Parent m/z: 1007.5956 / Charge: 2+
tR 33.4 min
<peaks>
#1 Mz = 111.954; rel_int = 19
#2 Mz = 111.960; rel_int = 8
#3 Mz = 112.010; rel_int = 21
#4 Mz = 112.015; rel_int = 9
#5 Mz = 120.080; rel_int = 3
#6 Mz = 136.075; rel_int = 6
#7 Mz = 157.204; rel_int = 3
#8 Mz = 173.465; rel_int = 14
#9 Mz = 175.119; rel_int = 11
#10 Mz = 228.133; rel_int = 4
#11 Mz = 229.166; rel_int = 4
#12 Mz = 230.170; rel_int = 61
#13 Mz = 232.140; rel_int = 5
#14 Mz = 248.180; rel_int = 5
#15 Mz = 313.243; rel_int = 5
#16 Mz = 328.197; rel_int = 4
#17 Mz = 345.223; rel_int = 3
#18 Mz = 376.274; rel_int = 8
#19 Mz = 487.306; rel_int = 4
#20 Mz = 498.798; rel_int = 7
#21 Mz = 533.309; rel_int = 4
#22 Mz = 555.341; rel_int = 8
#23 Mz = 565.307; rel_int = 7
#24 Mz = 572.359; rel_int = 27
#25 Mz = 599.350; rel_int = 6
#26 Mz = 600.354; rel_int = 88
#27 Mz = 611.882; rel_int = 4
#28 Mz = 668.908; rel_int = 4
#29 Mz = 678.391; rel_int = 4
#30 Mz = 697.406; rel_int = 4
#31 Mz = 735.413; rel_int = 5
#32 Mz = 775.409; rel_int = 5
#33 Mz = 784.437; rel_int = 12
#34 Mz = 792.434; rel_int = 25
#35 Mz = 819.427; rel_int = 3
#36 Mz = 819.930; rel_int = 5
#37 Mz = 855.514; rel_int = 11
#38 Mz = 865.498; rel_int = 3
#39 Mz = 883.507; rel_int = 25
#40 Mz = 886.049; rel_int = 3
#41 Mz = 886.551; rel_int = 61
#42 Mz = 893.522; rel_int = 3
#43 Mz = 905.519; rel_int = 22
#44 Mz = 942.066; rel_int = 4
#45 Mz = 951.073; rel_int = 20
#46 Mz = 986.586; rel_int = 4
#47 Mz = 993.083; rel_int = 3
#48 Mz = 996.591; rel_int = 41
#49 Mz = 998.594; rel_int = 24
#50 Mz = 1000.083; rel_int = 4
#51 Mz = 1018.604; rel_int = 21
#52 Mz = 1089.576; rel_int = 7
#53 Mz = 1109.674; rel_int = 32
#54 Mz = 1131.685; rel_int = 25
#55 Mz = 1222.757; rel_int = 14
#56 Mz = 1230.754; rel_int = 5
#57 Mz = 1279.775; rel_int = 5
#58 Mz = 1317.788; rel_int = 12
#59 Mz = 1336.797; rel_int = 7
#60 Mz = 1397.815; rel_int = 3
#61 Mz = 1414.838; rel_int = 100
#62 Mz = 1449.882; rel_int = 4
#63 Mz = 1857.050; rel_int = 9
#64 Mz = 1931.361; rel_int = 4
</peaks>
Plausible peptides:
1. (ac)-AEK(tmt)PSVLIIGGLGYIGR (0.99)
Mods: acetylation on the N-terminus and a TMT 6/10/11-plex tag on K3
Elemental formula: C90[13C]4H157N22[15N]O25
Theoretical neutral mass: 2013.1826 Da
Precursor mass error: -2.9 ppm
Share of listed intensity explained: 82%
Bonds covered: 15 of 16
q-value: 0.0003
Taxon: Chaetomium thermophilum
Residues whose order the peaks leave open: G13-Y14
Fragment annotation: 136.08 (immonium Y) | 175.12 (y1) | 228.13 (int IGG) | 230.17 (tag ion) | 232.14 (y2) | 328.20 (y3-NH3) | 345.22 (y3) | 487.31 (int EK(tmt)) | 555.34 (b8^2) | 565.31 (y5) | 572.36 (a3) | 600.35 (b3) | 611.88 (b9^2) | 668.91 (b11^2) | 678.39 (y6) | 697.41 (b4) | 735.41 (y7) | 775.41 (y8-NH3) | 784.44 (b5) | 792.43 (y8) | 855.51 (a6) | 865.50 (b6-H2O) | 883.51 (b6) | 886.55 (y15^2) | 905.52 (y9) | 942.07 (y16-H2O^2) | 951.07 (y16^2) | 996.59 (b7) | 998.59 (precursor-H2O^2) | 1018.60 (y10) | 1109.67 (b8) | 1131.69 (y11) | 1222.76 (b9) | 1230.75 (y12) | 1279.78 (b10) | 1317.79 (y13) | 1336.80 (b11) | 1397.82 (y14-NH3) | 1414.84 (y14) | 1449.88 (b12)

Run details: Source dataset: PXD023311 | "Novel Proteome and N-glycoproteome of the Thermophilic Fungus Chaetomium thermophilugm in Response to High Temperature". Sample origin: Thermochaetoides thermophila. Experimental condition: strain: CGMCC 3.17990; material: mycelium; medium: CCM medium; time: 3 days growth; temperature: 30, 50 and 55 °C mixed in one TMT set; fraction: 7. The proteins were cleaved with trypsin. The fragmentation method was HCD, and the measurements were made on Q Exactive Plus.